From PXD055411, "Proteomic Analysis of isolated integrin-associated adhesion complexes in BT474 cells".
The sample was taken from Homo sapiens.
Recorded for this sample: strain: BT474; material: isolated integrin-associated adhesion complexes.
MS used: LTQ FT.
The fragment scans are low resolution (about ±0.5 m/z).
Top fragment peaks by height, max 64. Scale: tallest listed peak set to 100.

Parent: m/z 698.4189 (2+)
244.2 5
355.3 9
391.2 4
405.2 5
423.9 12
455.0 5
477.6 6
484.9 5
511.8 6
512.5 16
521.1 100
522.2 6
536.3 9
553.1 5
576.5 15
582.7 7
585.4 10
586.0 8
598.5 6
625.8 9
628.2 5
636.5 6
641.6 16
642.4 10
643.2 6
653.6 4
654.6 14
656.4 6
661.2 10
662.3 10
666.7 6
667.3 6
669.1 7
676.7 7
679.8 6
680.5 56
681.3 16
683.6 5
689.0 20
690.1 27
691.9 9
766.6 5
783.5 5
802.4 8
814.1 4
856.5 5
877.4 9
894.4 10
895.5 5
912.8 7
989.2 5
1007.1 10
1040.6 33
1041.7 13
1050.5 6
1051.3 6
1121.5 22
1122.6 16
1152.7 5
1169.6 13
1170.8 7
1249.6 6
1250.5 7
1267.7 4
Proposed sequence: EP(+15.99)LKSRSLPKPK 75%; alternatively EPLKSRSLP(+15.99)KPK 15%
The site of the modification is ambiguous.
What each peak is under the best match:
244.2 y2 +PK
1040.6 y9
521.1 y9^2+
1152.7 b10
1249.6 b11 +P
355.3 y3-NH3 or b6-H2O^2+
1041.7 y9 isotope